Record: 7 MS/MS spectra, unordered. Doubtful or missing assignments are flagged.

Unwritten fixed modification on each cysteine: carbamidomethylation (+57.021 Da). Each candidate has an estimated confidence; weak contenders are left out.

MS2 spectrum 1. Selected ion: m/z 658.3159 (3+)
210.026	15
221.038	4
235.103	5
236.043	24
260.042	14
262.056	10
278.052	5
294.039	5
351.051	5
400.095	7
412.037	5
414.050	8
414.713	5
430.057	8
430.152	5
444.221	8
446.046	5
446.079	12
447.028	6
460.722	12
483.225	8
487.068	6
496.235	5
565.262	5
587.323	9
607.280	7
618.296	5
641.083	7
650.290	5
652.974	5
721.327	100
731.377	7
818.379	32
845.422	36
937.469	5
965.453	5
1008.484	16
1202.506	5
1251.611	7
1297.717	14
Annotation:
- 587.32: y(5)
- 731.38: y(7) +GS
- 845.42: y(8) +N
- 1008.48: y(9) +Y
- 444.22: b(4)
- 607.28: b(5) +Y
- 721.33: b(6) +N
- 818.38: b(7) +P
- 965.45: b(8) +F
- 483.23: b(8)++
- 650.29: b(11)++ +YNG
- 496.24: y(9)-NH3++
- 618.30: y(11)-NH3++
Proposed sequence: RETGYNPFYNGSGINQR 0.99
Explained intensity: 53%
Cleavages seen: 9 of 16

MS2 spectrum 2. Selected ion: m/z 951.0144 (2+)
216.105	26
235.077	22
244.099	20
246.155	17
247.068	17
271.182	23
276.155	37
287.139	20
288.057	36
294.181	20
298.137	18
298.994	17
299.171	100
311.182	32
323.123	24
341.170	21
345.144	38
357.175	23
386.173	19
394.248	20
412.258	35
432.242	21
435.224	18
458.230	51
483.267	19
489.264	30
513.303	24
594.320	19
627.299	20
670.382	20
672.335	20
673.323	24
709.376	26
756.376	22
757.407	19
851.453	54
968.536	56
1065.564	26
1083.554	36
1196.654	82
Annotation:
- 276.16: y(3) +SLG
- 299.17: b(3) +QAV
- 412.26: b(4) +I
- 513.30: b(5) +T
- 756.38: b(7) +NE
- 968.54: b(9) +LV
- 1083.55: b(10) +D
- 1196.65: b(11) +I
- 394.25: b(4)-H2O
- 851.45: b(8)-H2O
- 1065.56: b(10)-H2O
- 271.18: a(3)
- 357.18: NEL internal
Proposed sequence: QAVITNELVDIITGASSLG 0.90
Explained intensity: 46%
Cleavages seen: 8 of 18

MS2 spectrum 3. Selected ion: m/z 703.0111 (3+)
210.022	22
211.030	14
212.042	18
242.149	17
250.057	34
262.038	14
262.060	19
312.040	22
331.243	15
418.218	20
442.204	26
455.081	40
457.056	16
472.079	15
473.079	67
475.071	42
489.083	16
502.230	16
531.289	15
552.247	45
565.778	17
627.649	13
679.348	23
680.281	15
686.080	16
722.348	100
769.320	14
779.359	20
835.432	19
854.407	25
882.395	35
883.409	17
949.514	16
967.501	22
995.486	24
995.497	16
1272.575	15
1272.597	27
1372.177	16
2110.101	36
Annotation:
- 552.25: y(5)
- 722.35: y(7) +GL
- 835.43: y(8) +L
- 418.22: y(8)++
- 769.32: b(6)
- 882.40: b(7) +I
- 995.49: b(8) +L
- 1272.60: b(10) +YN
- 854.41: a(7)
- 502.23: DCIL internal
Proposed sequence: YTTKDCILYNLGLGCTSK 0.90
Explained intensity: 33%
Cleavages seen: 6 of 17

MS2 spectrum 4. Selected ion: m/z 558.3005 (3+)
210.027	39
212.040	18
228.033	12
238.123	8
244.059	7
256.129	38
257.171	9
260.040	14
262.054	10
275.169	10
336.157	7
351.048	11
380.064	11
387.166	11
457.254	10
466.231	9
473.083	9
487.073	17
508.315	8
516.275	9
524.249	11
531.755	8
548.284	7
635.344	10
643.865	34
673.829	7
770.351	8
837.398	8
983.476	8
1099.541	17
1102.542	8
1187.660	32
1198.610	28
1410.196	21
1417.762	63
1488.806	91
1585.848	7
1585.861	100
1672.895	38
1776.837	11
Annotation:
- 275.17: y(2) +QK
- 508.32: y(8)++
- 1187.66: y(10) +GD
- 643.87: y(11)++ +V
- 1417.76: y(12) +M
- 1488.81: y(13) +A
- 1585.86: y(14) +P
- 256.13: b(3) +SPA
- 387.17: b(4) +M
- 635.34: y(11)-NH3++
- 238.12: b(3)-H2O
- 1672.90: precursor
Proposed sequence: SPAMVGDRIVCVIQK 0.99
Explained intensity: 56%
Cleavages seen: 7 of 14

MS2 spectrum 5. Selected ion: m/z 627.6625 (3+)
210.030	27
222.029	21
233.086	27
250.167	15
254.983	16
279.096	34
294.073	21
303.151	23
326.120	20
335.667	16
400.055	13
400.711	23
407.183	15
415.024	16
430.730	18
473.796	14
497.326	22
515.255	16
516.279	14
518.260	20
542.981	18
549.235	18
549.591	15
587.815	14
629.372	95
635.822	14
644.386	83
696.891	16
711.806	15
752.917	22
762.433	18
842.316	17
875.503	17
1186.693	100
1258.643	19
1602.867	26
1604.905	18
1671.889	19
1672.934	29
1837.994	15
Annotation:
- 497.33: y(4)
- 644.39: y(5) +F
- 1602.87: y(14)
- 279.10: b(2) +YD
- 549.24: b(5) +VNG
Proposed sequence: YDVNGFPTLMVFRPPK 0.90
Explained intensity: 19%
Cleavages seen: 4 of 15

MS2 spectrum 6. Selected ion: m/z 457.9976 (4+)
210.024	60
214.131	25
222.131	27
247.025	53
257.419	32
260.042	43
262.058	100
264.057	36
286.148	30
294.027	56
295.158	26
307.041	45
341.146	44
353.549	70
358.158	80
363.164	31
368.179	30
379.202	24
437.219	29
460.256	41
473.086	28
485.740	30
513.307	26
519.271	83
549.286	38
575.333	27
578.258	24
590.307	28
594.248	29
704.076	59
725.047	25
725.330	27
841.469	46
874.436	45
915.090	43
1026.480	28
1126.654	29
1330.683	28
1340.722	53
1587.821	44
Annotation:
- 437.22: y(7)++
- 485.74: y(8)++ +P
- 1587.82: y(13)
- 841.47: b(7)-H2O
Proposed sequence: IKIDELFPPNEEKEK 0.60

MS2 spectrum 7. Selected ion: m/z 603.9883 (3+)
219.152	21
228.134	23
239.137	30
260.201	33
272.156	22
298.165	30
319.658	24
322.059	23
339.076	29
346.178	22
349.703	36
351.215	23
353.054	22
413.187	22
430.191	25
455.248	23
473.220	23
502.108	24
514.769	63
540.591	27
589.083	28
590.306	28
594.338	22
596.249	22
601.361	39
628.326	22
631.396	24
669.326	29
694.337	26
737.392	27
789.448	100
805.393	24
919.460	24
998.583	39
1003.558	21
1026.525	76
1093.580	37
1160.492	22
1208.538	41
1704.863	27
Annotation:
- 601.36: b(6)
Proposed sequence: TAITTLPISNMEYLSR 0.60; or AFQIGLSQRFSPVCAK with an M+1 precursor 0.05
More than one sequence is compatible with the scan.

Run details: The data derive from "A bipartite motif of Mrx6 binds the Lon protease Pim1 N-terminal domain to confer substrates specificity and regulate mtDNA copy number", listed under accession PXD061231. Sample species: Saccharomyces cerevisiae. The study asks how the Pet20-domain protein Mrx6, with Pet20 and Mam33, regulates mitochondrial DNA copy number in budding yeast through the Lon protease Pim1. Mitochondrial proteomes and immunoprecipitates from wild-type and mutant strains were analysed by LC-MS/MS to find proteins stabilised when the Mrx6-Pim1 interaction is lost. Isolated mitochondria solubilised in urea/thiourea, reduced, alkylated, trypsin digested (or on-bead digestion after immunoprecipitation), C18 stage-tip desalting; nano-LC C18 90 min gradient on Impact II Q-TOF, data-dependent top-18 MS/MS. Peptides were produced with trypsin as the protease. Instrument for these spectra: impact II. Where isotope peaks gave a fragment's charge, it was converted to its singly charged m/z.